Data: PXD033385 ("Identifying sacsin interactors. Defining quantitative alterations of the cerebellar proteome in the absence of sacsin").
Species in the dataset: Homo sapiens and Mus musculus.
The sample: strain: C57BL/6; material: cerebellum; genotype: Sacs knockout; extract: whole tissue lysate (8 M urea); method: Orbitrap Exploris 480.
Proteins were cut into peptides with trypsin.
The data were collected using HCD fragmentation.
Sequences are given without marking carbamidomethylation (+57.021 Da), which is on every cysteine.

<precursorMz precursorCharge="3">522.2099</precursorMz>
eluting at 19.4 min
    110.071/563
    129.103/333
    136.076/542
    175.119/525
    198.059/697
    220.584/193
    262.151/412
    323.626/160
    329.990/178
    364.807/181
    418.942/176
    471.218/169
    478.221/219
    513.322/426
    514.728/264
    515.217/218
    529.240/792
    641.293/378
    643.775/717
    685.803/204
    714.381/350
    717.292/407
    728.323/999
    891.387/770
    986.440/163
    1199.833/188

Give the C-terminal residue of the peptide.
Residue: arginine (R).

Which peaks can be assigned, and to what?
y1 +R (175.12), y2 +S (262.15), y4 +SE (478.22), y5 +Y (641.29), y6 +S (728.32), y7 +Y (891.39), y8(2+) +H (514.73), y11(2+) +NGS (643.78), y12(2+) +M[Oxidation] (717.29), Imm-H (110.07), Imm-Y (136.08)

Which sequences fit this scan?
1. MM[Oxidation]NGSHYSYSESR (prob. 90%)
2. M[Oxidation]MNGSHYSYSESR (prob. 10%)

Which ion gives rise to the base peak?
m/z 728.323 is labelled y6, which refers to the last 6 residues (SYSESR), charge 1+.

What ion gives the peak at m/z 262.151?
At m/z 262.151: y2, corresponding to the last 2 residues (SR), charge 1+.

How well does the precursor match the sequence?
The calculated m/z equals 522.2100; accordingly, the error equals -0.2 ppm.